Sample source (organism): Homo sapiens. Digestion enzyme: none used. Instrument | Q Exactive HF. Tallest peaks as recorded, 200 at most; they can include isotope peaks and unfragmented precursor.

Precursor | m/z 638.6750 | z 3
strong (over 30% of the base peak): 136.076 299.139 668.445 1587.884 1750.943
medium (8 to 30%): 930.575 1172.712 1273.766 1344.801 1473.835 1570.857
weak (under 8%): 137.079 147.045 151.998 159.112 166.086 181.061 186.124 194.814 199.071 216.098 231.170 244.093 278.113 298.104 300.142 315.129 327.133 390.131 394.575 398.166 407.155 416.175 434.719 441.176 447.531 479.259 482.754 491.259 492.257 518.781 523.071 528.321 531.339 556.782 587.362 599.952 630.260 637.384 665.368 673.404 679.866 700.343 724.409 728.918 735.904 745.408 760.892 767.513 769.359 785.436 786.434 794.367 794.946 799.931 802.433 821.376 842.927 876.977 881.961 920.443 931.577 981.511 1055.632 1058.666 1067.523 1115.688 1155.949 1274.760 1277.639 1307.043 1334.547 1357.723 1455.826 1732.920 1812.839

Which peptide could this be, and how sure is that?
YYNEATGGKYVPRAILV 99%

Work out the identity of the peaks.
231.17 (y2 +LV) | 668.45 (y6) | 767.51 (y7 +V) | 930.58 (y8 +Y) | 1058.67 (y9 +K) | 1115.69 (y10 +G) | 1172.71 (y11 +G) | 1273.77 (y12 +T) | 1344.80 (y13 +A) | 1473.84 (y14 +E) | 1587.88 (y15 +N) | 1750.94 (y16 +Y) | 327.13 (b2 +YY) | 441.18 (b3 +N) | 1455.83 (y14-18) | 1570.86 (y15-17) | 785.44 (y15-18^2) | 1732.92 (y16-18) | 299.14 (a2) | 186.12 (int(GK)) | 216.10 (int(TGG)) | 244.09 (int(NE)) | 278.11 (int(YN)) | 315.13 (int(NEA)) | 407.16 (int(YNE)) | 416.18 (int(NEAT)) | 136.08 (Y immonium) | 137.08 (Y immonium iso1) | 300.14 (a2 iso1) | 931.58 (y8 iso1) | 1274.76 (y12 iso1)

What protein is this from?
Tubulin beta chain (TUBB, P07437), residues 50 to 66.